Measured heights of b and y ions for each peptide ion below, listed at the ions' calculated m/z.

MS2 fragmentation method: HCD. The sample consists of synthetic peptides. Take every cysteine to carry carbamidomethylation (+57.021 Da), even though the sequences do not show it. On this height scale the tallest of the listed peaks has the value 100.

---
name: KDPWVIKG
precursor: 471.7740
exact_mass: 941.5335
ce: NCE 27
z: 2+
productMz: [204.1343, 244.1292, 317.2183, 341.1819, 350.2130, 416.2867, 527.2612, 602.3661, 626.3297, 699.4188, 739.4138, 814.4457]
RelativeIntensity: [43, 31, 14, 2, 26, 12, 5, 6, 28, 100, 47, 31]
assignment: ["y2", "b2", "y3", "b3", "y6 2+", "y4", "b4", "y5", "b5", "y6", "b6", "y7"]

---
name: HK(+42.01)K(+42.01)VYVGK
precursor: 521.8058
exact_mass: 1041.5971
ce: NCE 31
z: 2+
productMz: [147.1128, 204.1343, 289.1765, 303.2027, 308.1717, 370.7081, 453.2764, 466.2660, 478.2773, 565.3344, 577.3456, 735.4399, 740.4090, 839.4774, 896.4988, 905.5455]
RelativeIntensity: [67, 100, 16, 30, 46, 9, 4, 24, 20, 10, 88, 33, 81, 47, 17, 37]
assignment: ["y1", "y2", "b4 2+", "y3", "b2", "b5 2+", "y7 2+", "y4", "b3", "y5", "b4", "y6", "b5", "b6", "b7", "y7"]

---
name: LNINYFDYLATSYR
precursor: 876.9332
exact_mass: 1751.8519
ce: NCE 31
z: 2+
productMz: [175.1190, 228.1343, 338.1823, 341.2183, 425.2143, 455.2613, 526.2620, 597.2991, 618.3246, 710.3832, 765.3930, 873.4465, 988.4734, 1135.5419, 1298.6052, 1412.6481, 1525.7322]
RelativeIntensity: [9, 100, 2, 12, 9, 6, 14, 27, 16, 16, 2, 36, 39, 61, 31, 31, 6]
assignment: ["y1", "b2", "y2", "b3", "y3", "b4", "y4", "y5", "b5", "y6", "b6", "y7", "y8", "y9", "y10", "y11", "y12"]

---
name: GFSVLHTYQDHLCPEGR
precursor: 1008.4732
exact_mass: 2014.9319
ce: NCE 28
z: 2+
productMz: [458.2358, 618.2664, 641.3406, 742.3882, 756.8361, 813.3781, 868.4094, 1111.4949, 1148.5371, 1274.5582, 1375.6060, 1512.6648]
RelativeIntensity: [67, 67, 33, 33, 100, 67, 100, 33, 33, 33, 67, 67]
assignment: ["y4", "y5", "b6", "b7", "y12 2+", "y13 2+", "y7", "y9", "b10", "y10", "y11", "y12"]

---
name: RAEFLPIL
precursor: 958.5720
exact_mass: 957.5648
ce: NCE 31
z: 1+
productMz: [228.1455, 342.2387, 357.1881, 455.3228, 504.2565, 617.3406, 827.4774]
RelativeIntensity: [24, 88, 74, 20, 58, 100, 64]
assignment: ["b2", "y3", "b3", "y4", "b4", "b5", "b7"]

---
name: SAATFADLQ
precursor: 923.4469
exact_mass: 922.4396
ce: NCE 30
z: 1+
productMz: [147.0764, 159.0764, 230.1135, 260.1605, 331.1612, 446.2245, 478.2296, 549.2667, 593.2930, 664.2937, 777.3777]
RelativeIntensity: [69, 24, 58, 62, 100, 18, 42, 20, 14, 56, 14]
assignment: ["y1", "b2", "b3", "y2", "b4", "y4", "b5", "b6", "y5", "b7", "b8"]

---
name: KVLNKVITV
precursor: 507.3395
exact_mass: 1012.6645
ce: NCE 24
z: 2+
productMz: [118.0863, 219.1339, 228.1707, 332.2180, 341.2547, 398.2762, 431.2864, 448.8000, 455.2976, 559.3813, 583.3926, 673.4243, 682.4610, 786.5084, 795.5451, 885.5768, 896.5928]
RelativeIntensity: [5, 100, 21, 6, 14, 27, 5, 70, 11, 4, 7, 15, 22, 77, 89, 48, 8]
assignment: ["y1", "y2", "b2", "y3", "b3", "b7 2+", "y4", "b8 2+", "b4", "y5", "b5", "y6", "b6", "y7", "b7", "y8", "b8"]

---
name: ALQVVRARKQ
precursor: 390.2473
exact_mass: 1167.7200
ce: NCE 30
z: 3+
productMz: [147.0764, 185.1284, 275.1714, 379.2432, 428.7774, 492.8067, 502.3096, 549.3488]
RelativeIntensity: [1, 5, 1, 3, 22, 100, 1, 26]
assignment: ["y1", "b2", "y2", "y6 2+", "y7 2+", "y8 2+", "y4", "y9 2+"]

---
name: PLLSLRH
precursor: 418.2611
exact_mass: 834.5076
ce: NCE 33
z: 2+
productMz: [156.0768, 211.1441, 312.1779, 313.1927, 324.2282, 425.2619, 512.2939, 625.3780, 680.4454, 738.4621]
RelativeIntensity: [31, 34, 3, 1, 3, 6, 43, 100, 3, 52]
assignment: ["y1", "b2", "y2", "y5 2+", "b3", "y3", "y4", "y5", "b6", "y6"]

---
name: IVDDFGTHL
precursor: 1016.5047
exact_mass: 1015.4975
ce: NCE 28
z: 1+
productMz: [269.1608, 370.2085, 427.2299, 443.2137, 574.2984, 647.3035, 689.3253, 748.3512, 804.3522, 885.4101, 903.4207]
RelativeIntensity: [100, 24, 46, 12, 58, 7, 34, 13, 33, 68, 33]
assignment: ["y2", "y3", "y4", "b4", "y5", "b6", "y6", "b7", "y7", "b8", "y8"]

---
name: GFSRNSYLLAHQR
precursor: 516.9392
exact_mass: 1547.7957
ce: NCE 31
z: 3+
productMz: [175.1190, 205.0972, 220.6219, 256.1404, 303.1775, 312.6824, 325.1562, 369.2245, 406.6879, 440.2365, 450.7561, 463.2299, 511.2736, 519.7720, 562.2732, 623.8200, 624.3576, 649.3052, 672.8602, 737.4417, 812.3686, 925.4526, 1038.5367, 1109.5739]
RelativeIntensity: [28, 3, 16, 18, 13, 18, 2, 5, 5, 42, 2, 7, 100, 3, 2, 2, 70, 15, 16, 21, 51, 46, 8, 7]
assignment: ["y1", "b2", "y3 2+", "y4 2+", "y2", "y5 2+", "b6 2+", "y6 2+", "b7 2+", "y3", "y7 2+", "b8 2+", "y4", "b9 2+", "b5", "b11 2+", "y5", "b6", "y11 2+", "y6", "b7", "b8", "b9", "b10"]

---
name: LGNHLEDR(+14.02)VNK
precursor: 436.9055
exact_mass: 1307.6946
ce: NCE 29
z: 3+
productMz: [147.1128, 171.1128, 261.1557, 265.6741, 323.1876, 387.7089, 422.2146, 444.2509, 475.2462, 512.7803, 569.8018, 581.8018, 598.3126, 645.3679, 664.3413, 774.4105, 887.4945]
RelativeIntensity: [13, 12, 6, 4, 10, 3, 9, 5, 8, 31, 21, 13, 100, 10, 3, 20, 23]
assignment: ["y1", "b2", "y2", "y4 2+", "y5 2+", "y6 2+", "b4", "y7 2+", "b8 2+", "y8 2+", "y9 2+", "b10 2+", "y10 2+", "y5", "b6", "y6", "y7"]

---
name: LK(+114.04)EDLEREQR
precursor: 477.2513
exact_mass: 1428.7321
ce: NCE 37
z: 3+
productMz: [175.1190, 243.1396, 294.6642, 303.1775, 359.1855, 415.7276, 432.2201, 473.2411, 537.7623, 588.3212, 600.2988, 658.8313, 830.4479]
RelativeIntensity: [18, 1, 9, 20, 2, 56, 7, 24, 100, 2, 2, 57, 1]
assignment: ["y1", "b3 2+", "y4 2+", "y2", "y5 2+", "y6 2+", "y3", "y7 2+", "y8 2+", "y4", "b4", "y9 2+", "y6"]